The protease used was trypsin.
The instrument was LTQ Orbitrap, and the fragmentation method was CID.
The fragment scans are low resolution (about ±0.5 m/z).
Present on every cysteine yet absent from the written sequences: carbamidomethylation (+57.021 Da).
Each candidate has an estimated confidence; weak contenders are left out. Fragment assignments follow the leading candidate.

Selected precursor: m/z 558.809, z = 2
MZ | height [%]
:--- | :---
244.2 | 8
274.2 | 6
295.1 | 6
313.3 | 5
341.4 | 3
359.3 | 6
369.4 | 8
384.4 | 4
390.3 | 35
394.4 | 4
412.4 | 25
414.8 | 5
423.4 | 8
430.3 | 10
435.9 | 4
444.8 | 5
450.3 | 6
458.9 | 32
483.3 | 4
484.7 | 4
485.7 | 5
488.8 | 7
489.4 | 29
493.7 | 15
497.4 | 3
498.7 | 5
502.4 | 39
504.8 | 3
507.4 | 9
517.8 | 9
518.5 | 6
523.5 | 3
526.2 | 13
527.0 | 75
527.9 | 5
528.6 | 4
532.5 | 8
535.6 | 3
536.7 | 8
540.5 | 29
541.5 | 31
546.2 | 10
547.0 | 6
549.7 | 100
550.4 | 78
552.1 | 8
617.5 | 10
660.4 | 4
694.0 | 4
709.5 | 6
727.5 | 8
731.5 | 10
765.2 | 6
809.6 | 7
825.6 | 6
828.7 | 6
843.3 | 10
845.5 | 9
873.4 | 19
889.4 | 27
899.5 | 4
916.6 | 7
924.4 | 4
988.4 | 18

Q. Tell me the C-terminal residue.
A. Arginine [R].

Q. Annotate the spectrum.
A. 244.2 (a3); 369.4 (b4-NH3); 390.3 (y4); 423.4 (y8^2); 458.9 (y9^2); 483.3 (b5-NH3); 489.4 (y5); 502.4 (y10^2); 549.7 (prec-H2O^2); 617.5 (y6); 709.5 (b7-H2O); 727.5 (b7); 731.5 (y7); 845.5 (y8); 899.5 (y9-NH3); 916.6 (y9)

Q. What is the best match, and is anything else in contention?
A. LSANNKVGGTR, almost certain

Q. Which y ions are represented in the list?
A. y4, y5, y6, y7, y8, y9 and y10.